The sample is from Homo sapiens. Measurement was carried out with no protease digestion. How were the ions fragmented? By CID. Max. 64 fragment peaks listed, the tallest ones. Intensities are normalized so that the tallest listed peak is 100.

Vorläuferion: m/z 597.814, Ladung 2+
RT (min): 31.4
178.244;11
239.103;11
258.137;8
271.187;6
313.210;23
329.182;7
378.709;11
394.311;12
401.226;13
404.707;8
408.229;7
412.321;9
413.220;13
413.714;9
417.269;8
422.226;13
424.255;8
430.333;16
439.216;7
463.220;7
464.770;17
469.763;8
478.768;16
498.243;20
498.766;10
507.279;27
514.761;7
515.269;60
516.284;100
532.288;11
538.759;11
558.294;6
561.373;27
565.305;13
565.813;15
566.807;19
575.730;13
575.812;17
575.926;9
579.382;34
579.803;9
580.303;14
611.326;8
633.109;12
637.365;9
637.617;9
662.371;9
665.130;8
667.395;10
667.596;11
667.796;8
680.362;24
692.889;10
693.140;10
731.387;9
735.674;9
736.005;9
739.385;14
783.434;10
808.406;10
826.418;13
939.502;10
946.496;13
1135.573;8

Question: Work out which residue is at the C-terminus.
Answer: Tyrosine (Y).

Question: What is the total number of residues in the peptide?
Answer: 10 residues in total.

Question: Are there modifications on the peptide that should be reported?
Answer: No modifications to list.

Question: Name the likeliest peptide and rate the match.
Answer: RRSDLQSLGY (0.99)

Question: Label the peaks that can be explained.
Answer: 239.103: y2, 439.216: y4, 680.362: y6, 313.210: b2, 515.269: b4, 378.709: b6++, 422.226: b7++, 478.768: b8++, 507.279: b9++, 498.243: b4-NH3, 611.326: b5-NH3, 739.385: b6-NH3, 826.418: b7-NH3, 413.220: b7-H2O++, 413.714: b7-NH3++, 939.502: b8-NH3, 469.763: b8-H2O++, 498.766: b9-NH3++, 329.182: int(LQS)

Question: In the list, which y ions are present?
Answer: y2, y4 and y6.

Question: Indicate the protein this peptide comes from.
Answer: Serine/threonine-protein kinase VRK3 (VRK3, Q8IV63), residues 369 to 378.